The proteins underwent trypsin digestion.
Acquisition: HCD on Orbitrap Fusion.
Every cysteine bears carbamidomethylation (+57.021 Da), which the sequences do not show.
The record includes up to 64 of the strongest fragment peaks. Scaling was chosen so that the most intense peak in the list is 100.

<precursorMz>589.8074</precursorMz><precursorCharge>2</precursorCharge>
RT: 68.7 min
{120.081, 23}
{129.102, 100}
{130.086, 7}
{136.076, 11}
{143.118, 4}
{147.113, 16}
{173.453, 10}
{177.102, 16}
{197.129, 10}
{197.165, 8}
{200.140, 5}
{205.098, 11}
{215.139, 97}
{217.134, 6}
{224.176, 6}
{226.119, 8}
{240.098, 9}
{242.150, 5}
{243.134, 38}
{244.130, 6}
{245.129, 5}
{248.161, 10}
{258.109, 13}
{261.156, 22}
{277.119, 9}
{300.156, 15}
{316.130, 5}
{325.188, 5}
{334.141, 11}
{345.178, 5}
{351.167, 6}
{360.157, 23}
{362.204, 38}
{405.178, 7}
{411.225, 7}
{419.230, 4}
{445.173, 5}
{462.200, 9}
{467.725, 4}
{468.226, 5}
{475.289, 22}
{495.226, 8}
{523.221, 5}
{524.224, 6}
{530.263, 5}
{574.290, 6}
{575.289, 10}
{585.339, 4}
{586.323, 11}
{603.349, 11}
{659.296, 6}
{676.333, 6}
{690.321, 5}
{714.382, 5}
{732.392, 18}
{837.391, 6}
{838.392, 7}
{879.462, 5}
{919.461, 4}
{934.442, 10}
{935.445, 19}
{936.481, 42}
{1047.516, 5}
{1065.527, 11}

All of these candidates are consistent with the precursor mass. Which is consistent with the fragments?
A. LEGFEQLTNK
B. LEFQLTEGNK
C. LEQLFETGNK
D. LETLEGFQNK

A
Matches among the b and y ions: 11 for A, 6 for B, 6 for C and 5 for D.

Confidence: 0.99
Fragment matches:
y1: 147.11
y2: 261.16
y3: 362.20
y4: 475.29
y5: 603.35
y6: 732.39
y7: 879.46
y8: 936.48
y9: 1065.53
b2: 243.13
b3: 300.16
y1-H2O: 129.10
y1-NH3: 130.09
y2-NH3: 244.13
y3-NH3: 345.18
y5-H2O: 585.34
y5-NH3: 586.32
y6-H2O: 714.38
y8-NH3: 919.46
y9-H2O: 1047.52
a2: 215.14
internal GF-CO: 177.10
internal GF: 205.10
internal EQ-H2O: 240.10
internal QL: 242.15
internal EQ: 258.11
internal FE: 277.12
internal EGF-H2O: 316.13
internal EGF: 334.14
internal FEQ: 405.18
internal GFEQ: 462.20
imm. F: 120.08